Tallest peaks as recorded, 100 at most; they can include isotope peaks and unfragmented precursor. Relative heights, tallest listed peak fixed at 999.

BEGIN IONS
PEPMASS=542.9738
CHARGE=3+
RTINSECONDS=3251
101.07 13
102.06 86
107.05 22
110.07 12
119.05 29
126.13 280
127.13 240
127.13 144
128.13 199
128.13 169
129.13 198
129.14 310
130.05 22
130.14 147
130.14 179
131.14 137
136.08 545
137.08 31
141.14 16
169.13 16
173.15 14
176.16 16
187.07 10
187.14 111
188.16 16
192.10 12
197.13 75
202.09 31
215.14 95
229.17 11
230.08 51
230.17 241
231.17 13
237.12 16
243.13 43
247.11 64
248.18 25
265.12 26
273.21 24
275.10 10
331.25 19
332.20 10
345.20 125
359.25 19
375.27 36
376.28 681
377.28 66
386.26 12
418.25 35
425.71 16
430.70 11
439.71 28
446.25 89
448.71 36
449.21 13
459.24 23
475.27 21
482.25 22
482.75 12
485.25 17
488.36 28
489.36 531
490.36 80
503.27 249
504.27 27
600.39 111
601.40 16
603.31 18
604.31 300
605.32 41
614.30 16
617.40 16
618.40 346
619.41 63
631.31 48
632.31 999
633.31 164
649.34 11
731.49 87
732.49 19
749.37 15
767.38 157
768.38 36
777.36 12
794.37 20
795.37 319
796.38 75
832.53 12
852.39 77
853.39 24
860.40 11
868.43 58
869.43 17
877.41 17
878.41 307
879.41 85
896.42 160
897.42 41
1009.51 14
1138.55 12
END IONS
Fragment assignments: [(102.06, "Imm-E"), (126.13, "reporter"), (127.13, "reporter"), (127.13, "reporter"), (128.13, "reporter"), (128.13, "reporter"), (129.13, "reporter"), (129.14, "reporter"), (130.14, "reporter"), (130.14, "reporter"), (131.14, "reporter"), (136.08, "Imm-Y"), (137.08, "Imm-Y iso1"), (187.07, "internal GE"), (187.14, "internal TL-CO"), (197.13, "internal TL-H2O"), (215.14, "internal TL"), (230.17, "whole tag"), (231.17, "whole tag iso1"), (237.12, "internal YT-CO"), (243.13, "internal LE"), (247.11, "internal YT-H2O"), (265.12, "internal YT"), (345.20, "b1"), (359.25, "y1-NH3"), (376.28, "y1"), (377.28, "y1 iso1"), (418.25, "a2"), (446.25, "b2"), (475.27, "a3"), (485.25, "b3-H2O"), (489.36, "y2"), (490.36, "y2 iso1"), (503.27, "b3"), (504.27, "b3 iso1"), (600.39, "y3-H2O"), (601.40, "y3-H2O iso1"), (604.31, "a4"), (605.32, "a4 iso1"), (614.30, "b4-H2O"), (618.40, "y3"), (619.41, "y3 iso1"), (632.31, "b4"), (633.31, "b4 iso1"), (731.49, "y4"), (732.49, "y4 iso1"), (767.38, "a5"), (768.38, "a5 iso1"), (777.36, "b5-H2O"), (795.37, "b5"), (796.38, "b5 iso1"), (832.53, "y5"), (868.43, "a6"), (869.43, "a6 iso1"), (878.41, "b6-H2O"), (879.41, "b6-H2O iso1"), (896.42, "b6"), (897.42, "b6 iso1"), (1009.51, "b7"), (1138.55, "b8")]
Best candidate: (tmt)-DTGEYTLELK(tmt)
Probability correct: 99%
Modified residues: a TMT 6/10/11-plex tag on the N-terminus and a TMT 6/10/11-plex tag on K10; Formula: C67[13C]8H121N13[15N]2O24; Calculated mass: 1625.8918 Da; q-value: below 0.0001; Protein match: Titin (Ttn, A2ASS6); Neutral mass: 1625.900 Da; Order not shown by the fragments: none

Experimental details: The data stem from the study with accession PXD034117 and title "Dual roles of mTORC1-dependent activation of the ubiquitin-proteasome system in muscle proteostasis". Species: Mus musculus. Digestion protease: trypsin. Measurements were performed with Q Exactive HF as the instrument.